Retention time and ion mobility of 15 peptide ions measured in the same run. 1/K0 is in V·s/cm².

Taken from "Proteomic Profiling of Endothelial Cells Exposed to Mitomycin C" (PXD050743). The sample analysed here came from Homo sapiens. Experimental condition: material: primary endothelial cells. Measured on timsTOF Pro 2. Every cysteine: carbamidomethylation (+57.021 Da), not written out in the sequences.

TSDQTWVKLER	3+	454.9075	20.5	0.770
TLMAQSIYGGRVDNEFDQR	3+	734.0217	32.5	0.914
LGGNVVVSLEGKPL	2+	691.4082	42.5	0.973
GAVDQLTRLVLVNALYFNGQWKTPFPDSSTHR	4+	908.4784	61.9	1.029
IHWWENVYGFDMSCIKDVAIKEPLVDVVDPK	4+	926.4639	59.9	1.097
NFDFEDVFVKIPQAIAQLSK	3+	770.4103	63.3	0.909
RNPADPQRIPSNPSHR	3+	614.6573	7.7	0.890
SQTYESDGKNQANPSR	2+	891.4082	6.2	1.065
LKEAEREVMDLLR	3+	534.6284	33.8	0.839
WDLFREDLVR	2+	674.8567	45.0	0.956
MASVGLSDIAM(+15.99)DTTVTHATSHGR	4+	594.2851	29.4	0.835
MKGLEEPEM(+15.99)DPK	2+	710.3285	11.3	1.001
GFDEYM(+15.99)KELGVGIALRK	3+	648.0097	36.9	0.912
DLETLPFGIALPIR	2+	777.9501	62.3	1.040
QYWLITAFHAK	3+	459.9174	45.9	0.781